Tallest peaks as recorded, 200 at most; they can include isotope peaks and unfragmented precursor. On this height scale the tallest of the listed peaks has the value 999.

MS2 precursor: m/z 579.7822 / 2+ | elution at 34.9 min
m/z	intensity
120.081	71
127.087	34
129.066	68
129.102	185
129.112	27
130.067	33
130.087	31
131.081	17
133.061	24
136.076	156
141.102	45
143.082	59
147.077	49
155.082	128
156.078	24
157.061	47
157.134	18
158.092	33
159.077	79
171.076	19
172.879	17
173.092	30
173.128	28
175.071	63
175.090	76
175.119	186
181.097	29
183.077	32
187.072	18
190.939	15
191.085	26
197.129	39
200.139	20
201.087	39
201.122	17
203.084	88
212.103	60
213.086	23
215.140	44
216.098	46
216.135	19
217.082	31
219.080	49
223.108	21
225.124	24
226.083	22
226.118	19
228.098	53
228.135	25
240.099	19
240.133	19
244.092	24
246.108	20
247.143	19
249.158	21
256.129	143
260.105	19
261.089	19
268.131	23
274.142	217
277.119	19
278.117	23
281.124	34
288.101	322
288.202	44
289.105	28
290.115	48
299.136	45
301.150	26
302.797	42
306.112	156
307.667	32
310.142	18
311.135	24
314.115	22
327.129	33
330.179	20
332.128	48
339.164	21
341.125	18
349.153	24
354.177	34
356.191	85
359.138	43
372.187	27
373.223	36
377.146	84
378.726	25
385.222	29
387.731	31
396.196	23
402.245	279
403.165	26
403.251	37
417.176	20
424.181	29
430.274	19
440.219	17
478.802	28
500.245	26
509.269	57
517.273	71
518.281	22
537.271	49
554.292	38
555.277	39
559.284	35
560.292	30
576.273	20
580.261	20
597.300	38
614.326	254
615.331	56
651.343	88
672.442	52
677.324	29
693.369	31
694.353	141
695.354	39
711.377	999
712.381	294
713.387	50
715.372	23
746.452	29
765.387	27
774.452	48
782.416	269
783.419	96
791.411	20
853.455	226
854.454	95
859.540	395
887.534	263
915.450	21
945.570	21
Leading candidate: SSMAAPPDNLR [secure, 99%]
Molecular formula: C47H79N15O17S | Theoretical neutral mass: 1157.5499 Da | Bonds covered: 9 of 10 | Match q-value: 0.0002 | Order taken from the database: none
Fragment annotation:
- 175.119: y1 +R
- 288.202: y2 +L
- 402.245: y3 +N
- 517.273: y4 +D
- 614.326: y5 +P
- 307.667: y5(2+)
- 711.377: y6 +P
- 356.191: y6(2+)
- 782.416: y7 +A
- 853.455: y8 +A
- 175.071: b2 +SS
- 306.112: b3 +M
- 377.146: b4 +A
- 158.092: y1-NH3
- 385.222: y3-NH3
- 500.245: y4-NH3
- 597.300: y5-NH3
- 693.369: y6-H2O
- 694.353: y6-NH3
- 765.387: y7-NH3
- 157.061: b2-H2O
- 288.101: b3-H2O
- 359.138: b4-H2O
- 147.077: a2
- 278.117: a3
- 349.153: a4
- 143.082: internal AA
- 175.090: internal MA-CO
- 191.085: internal SM-CO
- 200.139: internal NL-CO
- 203.084: internal MA
- 213.086: internal PD
- 219.080: internal SM
- 228.135: internal NL
- 240.133: internal AAP
- 290.115: internal SMA
- 310.142: internal PPD
- 327.129: internal PDN
- 424.181: internal PPDN
- 537.271: internal PPDNL
- 129.112: imm R
- 289.105: b3-H2O iso1
- 403.251: y3 iso1
- 518.281: y4 iso1
- 615.331: y5 iso1
- 695.354: y6-NH3 iso1
- 712.381: y6 iso1
- 713.387: y6 iso2
- 783.419: y7 iso1
- 854.454: y8 iso1

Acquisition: The sample: material: conidial surface peptides (trypsin shaving); medium: potato dextrose agar. Digestion was done with trypsin. The spectra were recorded on Q Exactive HF.